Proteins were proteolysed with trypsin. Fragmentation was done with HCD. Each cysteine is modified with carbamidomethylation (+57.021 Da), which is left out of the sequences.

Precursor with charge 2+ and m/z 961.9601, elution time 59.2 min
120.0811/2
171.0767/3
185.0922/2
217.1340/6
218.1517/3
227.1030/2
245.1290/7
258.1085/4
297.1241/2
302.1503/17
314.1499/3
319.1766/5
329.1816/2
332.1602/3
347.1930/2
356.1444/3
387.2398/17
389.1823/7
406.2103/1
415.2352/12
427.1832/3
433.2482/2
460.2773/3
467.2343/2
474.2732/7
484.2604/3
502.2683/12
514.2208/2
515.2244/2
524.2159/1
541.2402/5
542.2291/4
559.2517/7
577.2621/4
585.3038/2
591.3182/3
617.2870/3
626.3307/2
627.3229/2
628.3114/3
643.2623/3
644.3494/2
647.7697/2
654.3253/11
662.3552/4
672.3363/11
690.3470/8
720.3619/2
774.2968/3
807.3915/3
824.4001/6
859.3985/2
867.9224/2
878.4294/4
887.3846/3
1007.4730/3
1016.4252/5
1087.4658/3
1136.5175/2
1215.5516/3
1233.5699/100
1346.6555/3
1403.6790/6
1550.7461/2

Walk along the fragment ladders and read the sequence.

Charge 2+ and m/z 961.9601 put the neutral mass of the precursor at 1921.906 Da.

Starting from water plus a proton (19.018), the y series reads from the C-terminus:
y2 218.1517: +199.1339 = possibly A + K
y3 347.1930: +129.0413 = E
y4 460.2773: +113.0843 = L/I
y5 591.3182: +131.0409 = M
y6 720.3619: +129.0437 = E
y7 807.3915: +87.0296 = S
y8 878.4294: +71.0379 = A
y9 1007.4730: +129.0436 = E
y10 1136.5175: +129.0445 = E
y11 1233.5699: +97.0524 = P
y12 1346.6555: +113.0856 = L/I
y13 1403.6790: +57.0235 = G
y14 1550.7461: +147.0671 = F
From the last y ion to the intact peptide (MH+): 372.17 = a mass that would fit W + W

The b series goes from the N-terminus, and its starting value is a proton (1.007):
b ion 577.2621: +576.2548 = unidentified residues
b ion 690.3470: +113.0849 = L/I

Combined: <gap 372.17>FGLPEEASEMLE<gap 199.1339>. These steps give only the mass of each gap. I and L are not distinguished.

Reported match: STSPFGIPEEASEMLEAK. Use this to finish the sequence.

- STSP: calculated 372.164, observed 372.17
- AK: calculated 199.132, observed 199.1339
Its calculated mass is 1921.898 Da, and the precursor gives 1921.906.

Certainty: high, 99%
Interpreted peaks: 1233.5699: y11 | 302.1503: int(PFG) | 415.2352: int(PFGI) | 672.3363: b7-H2O | 690.3470: b7 | 559.2517: b6-H2O | 389.1823: int(SPFG) | 245.1290: int(PF) | 217.1340: int(PF-CO) | 824.4001: y15 2+ | 1403.6790: y13 | 662.3552: a7 | 577.2621: b6 | 878.4294: y8 | 258.1085: b3-H2O | 427.1832: int(PEEA) | 591.3182: y5 | 617.2870: y11 2+ | 218.1517: y2 | 314.1499: int(SPF-H2O) | 807.3915: y7 | 1007.4730: y9 | 1346.6555: y12 | 171.0767: b2-H2O | 460.2773: y4 | 356.1444: int(PEE) | 643.2623: int(PEEASE) | 1215.5516: y11-H2O | 332.1602: int(SPF) | 120.0811: imm(F) | 227.1030: int(PE) | 329.1816: y3-H2O | 859.3985: y16-NH3 2+ | 1550.7461: y14 | 1136.5175: y10 | 867.9224: y16 2+ | 347.1930: y3 | 720.3619: y6 | 185.0922: int(SP)